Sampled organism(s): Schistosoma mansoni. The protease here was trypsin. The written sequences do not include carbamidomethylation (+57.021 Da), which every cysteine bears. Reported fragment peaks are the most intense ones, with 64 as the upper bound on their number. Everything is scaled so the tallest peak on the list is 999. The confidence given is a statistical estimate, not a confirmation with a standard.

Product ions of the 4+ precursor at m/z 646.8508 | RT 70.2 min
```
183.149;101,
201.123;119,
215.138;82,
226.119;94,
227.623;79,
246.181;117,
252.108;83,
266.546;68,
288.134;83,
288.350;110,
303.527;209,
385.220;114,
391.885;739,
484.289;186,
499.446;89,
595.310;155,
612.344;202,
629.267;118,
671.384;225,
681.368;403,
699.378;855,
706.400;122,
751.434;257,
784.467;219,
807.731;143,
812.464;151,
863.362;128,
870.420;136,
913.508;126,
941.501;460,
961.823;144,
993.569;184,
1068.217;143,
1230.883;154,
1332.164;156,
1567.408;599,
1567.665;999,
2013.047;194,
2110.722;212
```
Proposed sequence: LRDVQSLEWTSYLNKYLQTVK
Match confidence: fairly high
Mods: none
Molecular formula: C118H186N30O35
Error: +1.7 ppm
Share of listed intensity explained: 42%
Cleavages seen: 9 of 20
Measured neutral mass: 2583.374 Da
Order not shown by the fragments: L1-D3, W9-L13, N14-K15, Y16-T19, V20-K21
Ions assigned: 246.181 (y2) | 385.220 (b3) | 484.289 (b4) | 595.310 (b5-NH3) | 612.344 (b5) | 671.384 (a6) | 681.368 (b6-H2O) | 699.378 (b6) | 751.434 (y6) | 784.467 (a7) | 812.464 (b7) | 913.508 (a8) | 941.501 (b8) | 993.569 (y8)